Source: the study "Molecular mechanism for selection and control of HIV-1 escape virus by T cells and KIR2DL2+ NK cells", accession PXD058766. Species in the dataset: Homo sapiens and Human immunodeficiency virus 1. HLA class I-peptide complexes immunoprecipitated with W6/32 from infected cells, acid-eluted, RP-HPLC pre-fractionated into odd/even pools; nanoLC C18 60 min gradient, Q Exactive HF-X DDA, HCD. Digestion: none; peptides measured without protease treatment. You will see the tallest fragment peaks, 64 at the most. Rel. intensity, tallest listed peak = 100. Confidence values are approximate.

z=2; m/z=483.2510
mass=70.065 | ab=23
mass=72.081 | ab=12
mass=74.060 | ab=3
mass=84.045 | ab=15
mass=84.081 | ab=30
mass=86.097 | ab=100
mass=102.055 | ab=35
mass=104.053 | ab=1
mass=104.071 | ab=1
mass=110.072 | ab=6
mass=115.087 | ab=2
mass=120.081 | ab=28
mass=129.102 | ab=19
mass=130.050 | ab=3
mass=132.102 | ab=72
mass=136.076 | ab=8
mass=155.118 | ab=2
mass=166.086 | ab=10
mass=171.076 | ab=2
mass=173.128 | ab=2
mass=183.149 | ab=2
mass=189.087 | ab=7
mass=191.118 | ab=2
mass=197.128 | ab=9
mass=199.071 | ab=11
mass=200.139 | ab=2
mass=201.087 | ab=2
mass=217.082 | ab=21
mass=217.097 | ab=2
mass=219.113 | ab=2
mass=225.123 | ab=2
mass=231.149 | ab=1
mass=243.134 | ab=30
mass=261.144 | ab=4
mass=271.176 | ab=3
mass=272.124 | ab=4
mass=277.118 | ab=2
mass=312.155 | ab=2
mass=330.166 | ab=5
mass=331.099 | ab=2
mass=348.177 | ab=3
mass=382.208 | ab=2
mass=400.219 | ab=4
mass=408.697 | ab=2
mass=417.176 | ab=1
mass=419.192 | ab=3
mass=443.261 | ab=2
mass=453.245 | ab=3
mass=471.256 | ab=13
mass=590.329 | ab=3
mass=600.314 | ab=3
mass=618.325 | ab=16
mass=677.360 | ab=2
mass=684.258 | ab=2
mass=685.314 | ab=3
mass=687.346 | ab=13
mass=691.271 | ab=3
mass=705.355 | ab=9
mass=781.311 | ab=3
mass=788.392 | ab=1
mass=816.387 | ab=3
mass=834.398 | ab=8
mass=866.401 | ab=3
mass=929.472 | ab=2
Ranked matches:
#1 KAAEAFSEL, probability 99%
Modified residues: none | Elemental formula: C43H68N10O15 | Monoisotopic mass: 964.4866 Da | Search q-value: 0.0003 | Protein match: Epidermal growth factor receptor kinase substrate 8 (EPS8, Q12929) | Protein's organism: Homo sapiens | Residues whose order the peaks leave open: K1-A2
Fragment ions: 84.05 [immonium E-H2O], 84.08 [immonium K-NH3], 86.10 [immonium L/I], 102.06 [immonium E], 120.08 [immonium F], 132.10 [y1], 189.09 [internal SE-CO], 191.12 [internal AF-CO], 199.07 [internal SE-H2O], 200.14 [b2], 201.09 [internal AE], 217.08 [internal SE], 219.11 [internal AF], 243.13 [y2-H2O], 261.14 [y2], 271.18 [b3], 272.12 [internal AAE], 330.17 [y3-H2O], 348.18 [y3], 382.21 [b4-H2O], 400.22 [b4], 408.70 [b8-H2O++], 419.19 [internal AEAF], 443.26 [a5], 453.25 [b5-H2O], 471.26 [b5], 590.33 [a6], 600.31 [b6-H2O], 618.33 [b6], 677.36 [a7], 687.35 [b7-H2O], 705.36 [b7], 816.39 [b8-H2O], 834.40 [b8]